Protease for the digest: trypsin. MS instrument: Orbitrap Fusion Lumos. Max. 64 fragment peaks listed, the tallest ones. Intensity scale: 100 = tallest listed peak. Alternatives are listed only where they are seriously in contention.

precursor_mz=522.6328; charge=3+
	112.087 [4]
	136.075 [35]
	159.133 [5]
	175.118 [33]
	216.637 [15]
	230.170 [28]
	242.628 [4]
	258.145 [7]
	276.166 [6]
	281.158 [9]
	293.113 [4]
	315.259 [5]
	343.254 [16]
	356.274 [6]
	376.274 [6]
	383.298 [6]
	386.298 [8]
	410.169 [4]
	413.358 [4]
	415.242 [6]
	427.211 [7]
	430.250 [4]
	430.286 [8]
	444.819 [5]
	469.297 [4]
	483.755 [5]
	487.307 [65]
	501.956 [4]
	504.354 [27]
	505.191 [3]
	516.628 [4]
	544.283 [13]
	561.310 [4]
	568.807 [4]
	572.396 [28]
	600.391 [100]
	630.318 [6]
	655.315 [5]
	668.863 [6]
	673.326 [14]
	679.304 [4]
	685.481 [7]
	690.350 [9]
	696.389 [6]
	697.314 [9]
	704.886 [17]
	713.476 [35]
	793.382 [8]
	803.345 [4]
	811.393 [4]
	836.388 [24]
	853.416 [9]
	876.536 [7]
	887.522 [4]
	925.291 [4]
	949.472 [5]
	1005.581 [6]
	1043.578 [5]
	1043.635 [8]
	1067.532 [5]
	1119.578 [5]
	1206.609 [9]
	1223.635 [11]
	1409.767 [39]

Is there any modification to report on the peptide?
Yes; a TMT 6/10/11-plex tag on the N-terminus.

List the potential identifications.
(tmt)-ISGLIYEETRGV (90%)

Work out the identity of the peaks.
561.31 is y5 | 281.16 is y5^2+ | 690.35 is y6 +E | 853.42 is y7 +Y | 427.21 is y7^2+ | 483.76 is y8^2+ +I | 568.81 is y10^2+ +GL | 1223.64 is y11 +S | 343.25 is b1 +(tmt)-I | 430.29 is b2 +S | 487.31 is b3 +G | 600.39 is b4 +L | 713.48 is b5 +I | 876.54 is b6 +Y | 1005.58 is b7 +E | 696.39 is b10^2+ +ETR | 673.33 is y6-NH3 | 836.39 is y7-NH3 | 949.47 is y8-NH3 | 1119.58 is y10-NH3 | 1206.61 is y11-NH3 | 469.30 is b3-H2O | 315.26 is a1 | 572.40 is a4 | 685.48 is a5 | 516.63 is p-H2O^3+ | 258.15 is int. SGL | 293.11 is int. YE | 112.09 is Imm-R-NH3 | 136.08 is Imm-Y | 230.17 is cleaved tag

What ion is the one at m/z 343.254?
That's b1 at m/z 343.254, in other words the first residue (I), charge 1+.